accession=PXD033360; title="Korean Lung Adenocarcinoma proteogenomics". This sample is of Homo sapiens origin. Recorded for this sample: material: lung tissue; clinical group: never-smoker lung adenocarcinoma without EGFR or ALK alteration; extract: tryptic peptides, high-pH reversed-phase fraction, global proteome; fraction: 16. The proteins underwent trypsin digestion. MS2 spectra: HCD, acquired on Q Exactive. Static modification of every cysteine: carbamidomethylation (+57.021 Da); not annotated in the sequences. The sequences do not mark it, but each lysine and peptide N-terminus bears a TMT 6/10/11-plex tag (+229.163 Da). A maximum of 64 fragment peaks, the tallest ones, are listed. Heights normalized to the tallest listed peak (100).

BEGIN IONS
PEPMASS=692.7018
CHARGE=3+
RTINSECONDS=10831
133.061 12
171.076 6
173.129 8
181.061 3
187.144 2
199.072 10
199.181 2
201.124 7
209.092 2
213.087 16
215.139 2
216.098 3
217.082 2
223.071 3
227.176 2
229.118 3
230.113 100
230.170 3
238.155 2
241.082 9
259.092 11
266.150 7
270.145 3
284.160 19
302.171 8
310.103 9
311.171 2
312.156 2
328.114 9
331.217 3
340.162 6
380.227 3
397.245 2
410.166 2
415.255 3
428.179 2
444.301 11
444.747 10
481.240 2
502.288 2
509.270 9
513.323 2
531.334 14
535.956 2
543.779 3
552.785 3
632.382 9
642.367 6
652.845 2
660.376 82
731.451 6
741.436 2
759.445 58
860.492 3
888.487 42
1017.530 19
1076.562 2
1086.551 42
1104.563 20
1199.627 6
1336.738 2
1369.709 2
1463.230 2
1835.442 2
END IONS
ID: TLSEVEESISTLISQPN (prob. 0.99)
Calculated mass: 2075.0837 Da
Error: -0.1 ppm
Intensity explained: 85%
Cleavages seen: 10 of 16
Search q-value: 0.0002
From protein: COMM domain-containing protein 1 (COMMD1, Q8N668)
Organism: Homo sapiens
Order taken from the database: I9-Q15
Peak identities: y1 (133.061) | y2 (230.113) | b1 (331.217) | b2 (444.301) | b3 (531.334) | b4 (660.376) | b5 (759.445) | b6 (888.487) | b7 (1017.530) | b8 (1104.563) | y2-NH3 (213.087) | y3-H2O (340.162) | y4-NH3 (428.179) | b3-H2O (513.323) | b4-H2O (642.367) | b5-H2O (741.436) | b8-H2O (1086.551) | b9-H2O (1199.627) | a4 (632.382) | a5 (731.451) | a6 (860.492) | a8 (1076.562) | internal LS-CO (173.129) | internal TL-CO (187.144) | internal SE-H2O (199.072) | internal LI-CO (199.181) | internal LS (201.124) | internal TL (215.139) | internal SQ (216.098) | internal SE (217.082) | internal LI (227.176) | internal EV (229.118) | internal EE-H2O (241.082) | internal EE (259.092) | internal IST-H2O (284.160) | internal IST (302.171) | internal ISTL (415.255) | whole tag (230.170)